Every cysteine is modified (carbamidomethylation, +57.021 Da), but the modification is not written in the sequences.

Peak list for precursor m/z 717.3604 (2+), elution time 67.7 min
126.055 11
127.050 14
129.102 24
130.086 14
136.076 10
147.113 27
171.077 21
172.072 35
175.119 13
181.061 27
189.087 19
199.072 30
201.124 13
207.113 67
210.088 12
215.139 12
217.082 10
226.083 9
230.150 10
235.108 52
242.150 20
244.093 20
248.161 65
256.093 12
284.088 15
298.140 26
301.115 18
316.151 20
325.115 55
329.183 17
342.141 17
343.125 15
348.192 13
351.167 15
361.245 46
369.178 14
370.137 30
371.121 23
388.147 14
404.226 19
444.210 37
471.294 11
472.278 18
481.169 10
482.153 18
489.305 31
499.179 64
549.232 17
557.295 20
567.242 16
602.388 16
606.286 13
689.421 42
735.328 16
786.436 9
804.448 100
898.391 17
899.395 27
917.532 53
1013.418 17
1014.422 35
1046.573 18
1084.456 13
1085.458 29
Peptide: ESGNEIDSLQITK
Estimated confidence: 99%
Modifications: none; Chemical formula: C59H100N16O25; Calculated monoisotopic mass: 1432.7046 Da; Precursor mass error: +1.2 ppm; Backbone bonds with an ion: 10 of 12; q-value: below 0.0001; Source protein: Lipoprotein (HMPREF0397_0201, D5RAG6); Organism: Fusobacterium nucleatum; Stretches of unproven order: E1-S2, G3-N4
Peaks accounted for:
126.055 11 unknown
127.050 14 unknown
129.102 24 y1-18
130.086 14 y1-17
136.076 10 unknown
147.113 27 y1
171.077 21 unknown
172.072 35 GN internal
175.119 13 unknown
181.061 27 unknown
189.087 19 a2
199.072 30 b2-18
201.124 13 SL internal
207.113 67 unknown
210.088 12 unknown
215.139 12 IT internal
217.082 10 b2
226.083 9 NE-18 internal
230.150 10 y2-18
235.108 52 unknown
242.150 20 LQ internal
244.093 20 NE internal
248.161 65 y2
256.093 12 b3-18
284.088 15 unknown
298.140 26 IDS-18 internal
301.115 18 GNE internal
316.151 20 IDS internal
325.115 55 unknown
329.183 17 SLQ internal
342.141 17 unknown
343.125 15 unknown
348.192 13 unknown
351.167 15 unknown
361.245 46 y3
369.178 14 unknown
370.137 30 b4-18
371.121 23 b4-17
388.147 14 b4
404.226 19 unknown
444.210 37 DSLQ internal
471.294 11 y4-18
472.278 18 y4-17
481.169 10 unknown
482.153 18 unknown
489.305 31 y4
499.179 64 b5-18
549.232 17 unknown
557.295 20 unknown
567.242 16 unknown
602.388 16 y5
606.286 13 unknown
689.421 42 y6
735.328 16 unknown
786.436 9 y7-18
804.448 100 y7
898.391 17 unknown
899.395 27 unknown
917.532 53 y8
1013.418 17 unknown
1014.422 35 unknown
1046.573 18 y9
1084.456 13 unknown
1085.458 29 unknown

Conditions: The sample was prepared from Fusobacterium nucleatum subsp. nucleatum ATCC 23726. Conditions of this sample: strain: ATCC 23726; material: cells; genome: NZ_CP028109.1. For digestion, trypsin was used. MS2 spectra: HCD, acquired on Orbitrap Fusion.